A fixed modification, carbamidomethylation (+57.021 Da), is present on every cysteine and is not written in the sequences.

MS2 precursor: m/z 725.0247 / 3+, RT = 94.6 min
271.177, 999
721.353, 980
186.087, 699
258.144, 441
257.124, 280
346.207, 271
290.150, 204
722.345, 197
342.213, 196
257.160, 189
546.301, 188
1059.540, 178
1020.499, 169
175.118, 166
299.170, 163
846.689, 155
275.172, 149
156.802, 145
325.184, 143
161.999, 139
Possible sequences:
- AGGIAAFIDAEHALDPDYAQK	strong
Mods: none | Monoisotopic mass: 2172.0487 Da | Matched intensity: 70% | Bond coverage: 6 of 20 | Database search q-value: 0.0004 | Residues the ladder does not order: A1-G3, A5-H12, A13-D15, P16-Y18, Q20-K21
Fragment matches:
271.177,a4
721.353,y6
186.087,b3
258.144,y2-NH3
346.207,y3
290.150,int. AAF
257.160,y2-H2O
1020.499,y9
299.170,b4
275.172,y2

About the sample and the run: This one is from Microbacterium sp. LEw-1055. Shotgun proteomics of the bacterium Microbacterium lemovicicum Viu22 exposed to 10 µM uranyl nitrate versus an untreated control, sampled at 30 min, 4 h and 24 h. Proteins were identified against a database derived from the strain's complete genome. Sample details: strain: Viu22. The proteins underwent trypsin digestion. Instrument of acquisition: Q Exactive HF.